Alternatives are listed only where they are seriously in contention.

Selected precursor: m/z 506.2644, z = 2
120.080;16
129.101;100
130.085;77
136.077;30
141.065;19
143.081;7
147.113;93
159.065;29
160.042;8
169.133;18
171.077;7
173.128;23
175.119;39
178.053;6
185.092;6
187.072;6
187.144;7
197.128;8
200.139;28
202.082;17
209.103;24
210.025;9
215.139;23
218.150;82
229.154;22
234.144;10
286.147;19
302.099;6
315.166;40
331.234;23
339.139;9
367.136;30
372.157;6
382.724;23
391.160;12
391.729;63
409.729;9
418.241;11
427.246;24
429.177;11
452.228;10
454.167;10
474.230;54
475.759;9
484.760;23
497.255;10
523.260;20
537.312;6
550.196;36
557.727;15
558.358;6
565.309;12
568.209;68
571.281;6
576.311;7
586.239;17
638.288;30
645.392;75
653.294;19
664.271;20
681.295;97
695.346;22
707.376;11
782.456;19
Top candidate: (+43.01)-DAHSNLLAK
Assignment confidence: good, 90%
Close rivals: none
Calculated mass: 1010.5145 Da
Precursor error: -0.3 ppm
Share of listed intensity explained: 63%
Bond coverage: 8 of 8
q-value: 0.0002
Source protein: Protein NipSnap homolog 2 (NIPSNAP2, O75323)
Measured neutral mass: 1010.514 Da
Peak annotations:
147.11,y1
218.15,y2
331.23,y3
558.36,y5
645.39,y6
782.46,y7
391.73,y7^2
427.25,y8^2
367.14,b3
454.17,b4
568.21,b5
681.30,b6
129.10,y1-H2O
130.09,y1-NH3
200.14,y2-H2O
382.72,y7-H2O^2
418.24,y8-H2O^2
550.20,b5-H2O
664.27,b6-NH3
202.08,a2
339.14,a3
653.29,a6
497.26,parent-H2O^2
209.10,internal AH
315.17,internal SNL
452.23,internal HSNL

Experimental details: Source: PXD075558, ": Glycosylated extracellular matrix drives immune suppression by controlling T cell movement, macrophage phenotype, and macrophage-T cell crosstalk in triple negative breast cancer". Taxon: Homo sapiens. The protease here was trypsin. The mass spectrometer used for acquisition was Q Exactive.